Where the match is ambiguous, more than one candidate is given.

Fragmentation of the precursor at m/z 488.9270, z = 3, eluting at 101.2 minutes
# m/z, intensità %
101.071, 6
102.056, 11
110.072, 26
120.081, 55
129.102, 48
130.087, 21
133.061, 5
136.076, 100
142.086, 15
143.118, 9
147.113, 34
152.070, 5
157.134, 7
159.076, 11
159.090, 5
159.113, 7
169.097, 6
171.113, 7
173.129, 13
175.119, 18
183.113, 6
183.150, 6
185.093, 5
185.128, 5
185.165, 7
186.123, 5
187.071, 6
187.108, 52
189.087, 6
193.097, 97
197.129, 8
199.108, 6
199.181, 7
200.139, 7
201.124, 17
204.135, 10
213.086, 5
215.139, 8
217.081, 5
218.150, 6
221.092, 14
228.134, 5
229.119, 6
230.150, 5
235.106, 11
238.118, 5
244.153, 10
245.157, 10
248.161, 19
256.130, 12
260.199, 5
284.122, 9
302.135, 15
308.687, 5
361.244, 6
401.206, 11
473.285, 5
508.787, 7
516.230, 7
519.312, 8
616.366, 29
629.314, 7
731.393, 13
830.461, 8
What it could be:
1. GYLDK[Carboxymethyl]VDPSAITK | 0.75
Fragment annotation: 129.102 y1-H2O; 130.087 y1-NH3; 136.076 immonium Y; 147.113 y1; 157.134 internal AI-CO; 159.076 internal SA; 185.093 internal PS; 185.128 internal AI; 193.097 a2; 197.129 internal IT-H2O; 201.124 internal LD-CO; 213.086 internal DP; 215.139 internal IT; 221.092 b2; 229.119 internal LD; 230.150 y2-H2O; 238.118 internal PSA-H2O; 248.161 y2; 256.130 internal PSA; 302.135 internal DK[Carboxymethyl]; 308.687 y6++; 361.244 y3; 401.206 internal DK[Carboxymethyl]V; 508.787 y9++; 516.230 internal DK[Carboxymethyl]VD; 519.312 y5; 616.366 y6; 731.393 y7; 830.461 y8

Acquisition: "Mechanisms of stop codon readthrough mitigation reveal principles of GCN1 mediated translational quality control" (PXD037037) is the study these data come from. Organisms in this study: Caenorhabditis elegans and Homo sapiens. Proteins were digested with trypsin. Note that the data were acquired on Q Exactive HF with HCD fragmentation.